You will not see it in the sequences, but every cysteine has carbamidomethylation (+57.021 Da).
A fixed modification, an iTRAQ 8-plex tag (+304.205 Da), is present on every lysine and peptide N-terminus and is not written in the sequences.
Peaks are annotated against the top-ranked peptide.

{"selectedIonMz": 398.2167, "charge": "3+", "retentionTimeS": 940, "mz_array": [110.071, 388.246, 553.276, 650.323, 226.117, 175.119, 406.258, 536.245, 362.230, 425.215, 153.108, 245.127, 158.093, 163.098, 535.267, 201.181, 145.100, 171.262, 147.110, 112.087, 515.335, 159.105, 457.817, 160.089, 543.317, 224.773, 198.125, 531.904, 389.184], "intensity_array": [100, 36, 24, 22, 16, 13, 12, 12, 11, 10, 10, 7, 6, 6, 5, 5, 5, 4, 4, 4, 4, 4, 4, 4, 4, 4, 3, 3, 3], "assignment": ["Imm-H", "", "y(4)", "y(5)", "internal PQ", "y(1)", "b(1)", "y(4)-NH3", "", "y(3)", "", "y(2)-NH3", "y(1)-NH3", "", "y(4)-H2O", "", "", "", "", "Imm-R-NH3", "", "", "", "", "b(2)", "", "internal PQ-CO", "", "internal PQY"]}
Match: THPQYSR, 98%
Chemical formula: C45[13C]7H81N16[15N]O15
Matched intensity: 70%
Measured neutral mass: 1191.628 Da

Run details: Material from Capra hircus was analysed. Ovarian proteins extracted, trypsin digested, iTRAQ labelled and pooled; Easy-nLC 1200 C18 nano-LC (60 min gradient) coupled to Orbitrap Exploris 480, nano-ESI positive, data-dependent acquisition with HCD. Protease: trypsin.